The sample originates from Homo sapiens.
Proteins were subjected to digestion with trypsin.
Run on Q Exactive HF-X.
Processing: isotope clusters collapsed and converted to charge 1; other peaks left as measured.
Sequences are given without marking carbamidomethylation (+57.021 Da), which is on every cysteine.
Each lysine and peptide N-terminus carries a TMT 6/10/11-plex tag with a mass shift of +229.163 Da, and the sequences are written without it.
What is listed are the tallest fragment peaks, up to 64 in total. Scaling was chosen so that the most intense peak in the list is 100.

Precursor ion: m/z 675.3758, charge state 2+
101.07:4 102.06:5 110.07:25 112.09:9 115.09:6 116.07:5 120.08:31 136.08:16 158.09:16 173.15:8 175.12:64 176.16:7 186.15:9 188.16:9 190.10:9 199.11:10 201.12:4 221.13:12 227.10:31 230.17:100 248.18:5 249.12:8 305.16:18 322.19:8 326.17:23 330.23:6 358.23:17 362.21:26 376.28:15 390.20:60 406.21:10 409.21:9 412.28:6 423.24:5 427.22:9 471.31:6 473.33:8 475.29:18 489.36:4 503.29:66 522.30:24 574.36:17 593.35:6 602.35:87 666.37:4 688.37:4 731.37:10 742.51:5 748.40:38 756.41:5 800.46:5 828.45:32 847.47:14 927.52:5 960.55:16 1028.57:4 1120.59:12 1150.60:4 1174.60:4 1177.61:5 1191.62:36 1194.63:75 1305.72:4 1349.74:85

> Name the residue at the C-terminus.
R, that is, arginine.

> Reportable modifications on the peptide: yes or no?
No modifications to list.

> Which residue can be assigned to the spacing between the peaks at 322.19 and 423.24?
The two peaks differ by 101.05; this matches threonine (T), residue mass 101.05.

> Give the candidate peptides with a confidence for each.
1. CLVPEVTFR [near certain, 99%]

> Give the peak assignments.
immonium E (102.06) | immonium R-NH3 (112.09) | immonium F (120.08) | y1-NH3+ (158.09) | y1+ (175.12) | internal PE-CO (199.11) | internal VT (201.12) | internal TF-CO (221.13) | internal PE (227.10) | tag ion (230.17) | internal TF (249.12) | y2-NH3+ (305.16) | y2+ (322.19) | internal VPE (326.17) | a1+ (362.21) | b1+ (390.20) | y3-NH3+ (406.21) | y3+ (423.24) | internal PEVT (427.22) | a2+ (475.29) | b2+ (503.29) | y4+ (522.30) | a3+ (574.36) | b3+ (602.35) | precursor-H2O++ (666.37) | y6-NH3+ (731.37) | y6+ (748.40) | a5+ (800.46) | b5+ (828.45) | y7+ (847.47) | b6+ (927.52) | y8+ (960.55) | b7+ (1028.57) | precursor+ (1349.74)

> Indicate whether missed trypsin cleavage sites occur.
Missed cleavages: none.

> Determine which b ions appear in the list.
b1, b2, b3, b5, b6 and b7.

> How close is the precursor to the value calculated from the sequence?
Calculated m/z 675.3761 implies an error of -0.4 ppm.

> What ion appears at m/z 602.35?
m/z 602.35 corresponds to b3+, i.e. the first 3 residues (CLV), charge 1+.